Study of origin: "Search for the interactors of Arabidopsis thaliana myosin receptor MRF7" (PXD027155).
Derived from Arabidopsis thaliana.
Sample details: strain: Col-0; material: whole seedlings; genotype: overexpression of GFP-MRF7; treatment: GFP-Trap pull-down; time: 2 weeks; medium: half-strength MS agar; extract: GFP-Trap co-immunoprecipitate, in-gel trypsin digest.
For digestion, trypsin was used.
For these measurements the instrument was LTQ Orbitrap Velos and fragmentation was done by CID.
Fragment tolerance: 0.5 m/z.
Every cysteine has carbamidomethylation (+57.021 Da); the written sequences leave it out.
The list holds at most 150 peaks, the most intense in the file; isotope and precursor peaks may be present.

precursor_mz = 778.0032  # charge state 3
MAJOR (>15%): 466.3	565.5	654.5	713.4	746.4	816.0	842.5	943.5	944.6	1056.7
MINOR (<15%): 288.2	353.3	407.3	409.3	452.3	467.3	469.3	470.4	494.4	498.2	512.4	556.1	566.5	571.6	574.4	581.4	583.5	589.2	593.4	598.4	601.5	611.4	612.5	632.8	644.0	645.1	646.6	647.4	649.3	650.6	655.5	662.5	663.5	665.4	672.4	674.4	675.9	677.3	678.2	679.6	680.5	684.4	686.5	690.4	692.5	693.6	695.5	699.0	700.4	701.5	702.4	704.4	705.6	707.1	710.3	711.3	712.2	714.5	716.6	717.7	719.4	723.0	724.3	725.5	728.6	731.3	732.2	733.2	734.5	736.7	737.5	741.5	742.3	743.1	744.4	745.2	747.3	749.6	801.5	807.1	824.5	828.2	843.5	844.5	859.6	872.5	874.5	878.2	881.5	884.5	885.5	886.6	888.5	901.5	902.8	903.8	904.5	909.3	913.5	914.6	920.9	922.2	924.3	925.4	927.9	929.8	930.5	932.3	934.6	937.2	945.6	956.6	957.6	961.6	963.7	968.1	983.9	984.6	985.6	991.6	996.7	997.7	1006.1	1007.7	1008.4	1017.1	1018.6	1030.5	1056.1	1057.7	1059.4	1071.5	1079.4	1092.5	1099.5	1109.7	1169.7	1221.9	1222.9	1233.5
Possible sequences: unidentified